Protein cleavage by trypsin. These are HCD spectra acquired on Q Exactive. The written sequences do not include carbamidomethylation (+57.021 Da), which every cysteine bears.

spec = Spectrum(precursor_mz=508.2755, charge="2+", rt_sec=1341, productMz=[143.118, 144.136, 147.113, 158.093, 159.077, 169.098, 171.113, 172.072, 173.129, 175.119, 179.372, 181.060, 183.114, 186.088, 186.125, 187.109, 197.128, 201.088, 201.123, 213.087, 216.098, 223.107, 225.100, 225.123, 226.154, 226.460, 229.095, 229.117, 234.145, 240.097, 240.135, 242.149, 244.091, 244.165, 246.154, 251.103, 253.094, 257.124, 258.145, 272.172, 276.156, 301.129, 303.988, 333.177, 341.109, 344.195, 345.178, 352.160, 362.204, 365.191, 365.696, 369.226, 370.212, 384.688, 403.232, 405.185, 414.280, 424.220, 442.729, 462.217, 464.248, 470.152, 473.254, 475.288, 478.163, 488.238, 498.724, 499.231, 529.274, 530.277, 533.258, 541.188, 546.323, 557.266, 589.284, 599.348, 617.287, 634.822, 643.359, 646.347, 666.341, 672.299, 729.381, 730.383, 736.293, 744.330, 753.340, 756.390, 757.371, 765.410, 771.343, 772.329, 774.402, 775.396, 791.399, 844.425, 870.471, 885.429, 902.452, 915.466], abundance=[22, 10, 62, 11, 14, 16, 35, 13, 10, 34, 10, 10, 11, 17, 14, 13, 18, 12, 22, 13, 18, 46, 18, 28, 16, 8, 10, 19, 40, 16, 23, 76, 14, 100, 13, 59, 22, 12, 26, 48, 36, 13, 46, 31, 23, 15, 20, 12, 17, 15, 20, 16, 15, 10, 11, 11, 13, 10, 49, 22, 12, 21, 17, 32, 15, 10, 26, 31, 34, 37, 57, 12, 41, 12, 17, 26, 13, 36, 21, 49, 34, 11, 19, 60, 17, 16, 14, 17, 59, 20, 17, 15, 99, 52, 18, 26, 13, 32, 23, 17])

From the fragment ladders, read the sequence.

Charge 2+ and m/z 508.2755 put the neutral mass of the precursor at 1014.536 Da.

Reading the y ions from the C-terminus, with water plus a proton (19.018) as the start:
y1 147.113: +128.095 = K
y2 276.156: +129.043 = E
y3 333.177: +57.021 = G
y4 462.217: +129.040 = E
y5 533.258: +71.041 = A
y6 646.347: +113.089 = L/I
y7 774.402: +128.055 = Q
y8 902.452: +128.050 = Q
From the end of the y ladder to the whole peptide (MH+): 113.09 = L/I

For the b series, read from the N-terminus and start from a proton (1.007):
b2 242.149: +241.142 = a gap that could be L/I + Q
b3 370.212: +128.063 = Q

Assigned peptide IQQIAEGEK, theoretical mass 1014.535 Da. Note that the steps do not separate L from I.

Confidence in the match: 99%
Annotation: y_1 147.11, b_2-NH3 225.12, b_2 242.15, y_2-H2O 258.15, y_2 276.16, y_3 333.18, b_3 370.21, y_8-H2O++ 442.73, y_4 462.22, y_5 533.26, y_6 646.35, b_6-NH3 666.34, y_7-H2O 756.39, y_7-NH3 757.37, y_7 774.40, y_8-NH3 885.43, y_8 902.45